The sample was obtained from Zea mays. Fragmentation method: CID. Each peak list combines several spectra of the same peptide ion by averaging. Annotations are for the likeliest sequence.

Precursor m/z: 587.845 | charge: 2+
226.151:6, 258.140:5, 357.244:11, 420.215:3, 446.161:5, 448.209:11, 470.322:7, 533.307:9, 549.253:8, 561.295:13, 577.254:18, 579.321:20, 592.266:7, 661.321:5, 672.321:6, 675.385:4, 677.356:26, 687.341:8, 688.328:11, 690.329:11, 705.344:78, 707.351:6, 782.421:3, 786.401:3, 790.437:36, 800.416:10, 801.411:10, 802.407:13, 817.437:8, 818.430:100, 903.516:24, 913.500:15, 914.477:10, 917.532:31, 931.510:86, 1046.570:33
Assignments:
y2-H2O: 226.151
b2: 258.140
y3: 357.244
y4: 470.322
p-NH3^2: 579.321
b6: 592.266
a7: 677.356
b7-H2O: 687.341
b7-NH3: 688.328
b7: 705.344
a8: 790.437
b8-H2O: 800.416
b8-NH3: 801.411
b8: 818.430
a9: 903.516
b9-H2O: 913.500
b9-NH3: 914.477
y9: 917.532
b9: 931.510
y10: 1046.570
Likeliest peptide: KEGGYGLIIPK, probability 99%
Calculated monoisotopic mass: 1173.6758 Da | Explained intensity: 81% | Bond coverage: 6 of 10 | Order not shown by the fragments: G3-G6, P10-K11